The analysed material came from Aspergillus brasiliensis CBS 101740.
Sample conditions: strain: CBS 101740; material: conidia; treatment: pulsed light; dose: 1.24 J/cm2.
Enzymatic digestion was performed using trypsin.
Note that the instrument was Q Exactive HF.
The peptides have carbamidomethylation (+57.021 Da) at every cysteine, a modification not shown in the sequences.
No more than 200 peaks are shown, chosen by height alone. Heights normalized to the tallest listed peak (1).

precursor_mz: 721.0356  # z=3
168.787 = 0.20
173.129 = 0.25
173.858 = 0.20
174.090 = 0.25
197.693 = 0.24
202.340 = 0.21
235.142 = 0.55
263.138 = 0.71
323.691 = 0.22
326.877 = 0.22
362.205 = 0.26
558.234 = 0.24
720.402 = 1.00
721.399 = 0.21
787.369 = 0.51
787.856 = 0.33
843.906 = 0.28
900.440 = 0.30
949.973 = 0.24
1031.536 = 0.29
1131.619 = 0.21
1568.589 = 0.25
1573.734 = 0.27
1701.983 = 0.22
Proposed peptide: VYVLISSTGADKNSSFGYPR (probable)
Chemical formula: C97H149N25O31; Intensity explained: 44%; From protein: NAD(P)-binding domain-containing protein (ASPBRDRAFT_254178, A0A1L9V255); Position in protein: 113-132; Protein's organism: Aspergillus brasiliensis; Measured neutral mass: 2160.085 Da; Order taken from the database: S6-R20
Matched peaks:
| m/z | ion |
|---|---|
| 1573.734 | y15 |
| 787.369 | y15(2+) |
| 843.906 | y16(2+) |
| 900.440 | y17(2+) |
| 949.973 | y18(2+) |
| 1031.536 | y19(2+) |
| 263.138 | b2 |
| 362.205 | b3 |
| 235.142 | a2 |